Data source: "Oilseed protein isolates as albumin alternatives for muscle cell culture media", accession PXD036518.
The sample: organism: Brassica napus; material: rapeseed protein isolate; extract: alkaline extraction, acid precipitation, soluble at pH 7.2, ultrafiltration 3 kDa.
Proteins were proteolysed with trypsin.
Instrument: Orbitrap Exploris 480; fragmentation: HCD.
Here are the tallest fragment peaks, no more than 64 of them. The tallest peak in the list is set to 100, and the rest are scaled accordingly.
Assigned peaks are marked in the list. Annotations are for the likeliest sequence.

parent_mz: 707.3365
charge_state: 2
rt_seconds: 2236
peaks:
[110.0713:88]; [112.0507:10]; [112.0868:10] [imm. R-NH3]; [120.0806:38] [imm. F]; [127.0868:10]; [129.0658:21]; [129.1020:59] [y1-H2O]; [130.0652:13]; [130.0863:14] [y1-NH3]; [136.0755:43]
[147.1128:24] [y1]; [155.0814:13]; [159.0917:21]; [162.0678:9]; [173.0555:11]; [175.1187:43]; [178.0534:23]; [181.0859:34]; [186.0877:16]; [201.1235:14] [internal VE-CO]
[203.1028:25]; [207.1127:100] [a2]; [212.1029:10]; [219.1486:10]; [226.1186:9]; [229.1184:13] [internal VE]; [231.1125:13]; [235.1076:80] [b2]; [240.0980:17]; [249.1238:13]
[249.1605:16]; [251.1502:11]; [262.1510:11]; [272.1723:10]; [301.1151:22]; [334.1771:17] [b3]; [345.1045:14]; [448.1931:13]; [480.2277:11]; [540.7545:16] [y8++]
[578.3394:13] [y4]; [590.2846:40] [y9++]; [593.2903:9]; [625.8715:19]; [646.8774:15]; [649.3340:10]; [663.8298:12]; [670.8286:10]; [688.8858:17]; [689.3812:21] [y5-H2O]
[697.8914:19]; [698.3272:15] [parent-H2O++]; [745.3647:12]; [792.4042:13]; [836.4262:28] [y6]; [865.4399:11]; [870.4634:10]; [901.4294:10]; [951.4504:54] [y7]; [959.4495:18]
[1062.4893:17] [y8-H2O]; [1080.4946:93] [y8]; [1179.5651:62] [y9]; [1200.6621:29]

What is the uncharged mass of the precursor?
From (m/z − 1.00728) × 2 we get 1412.658 Da.

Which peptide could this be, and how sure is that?
SFVEDEEQFRK
Confidence: 99%

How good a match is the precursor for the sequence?
The calculated m/z equals 707.3359; accordingly, the error equals +0.9 ppm.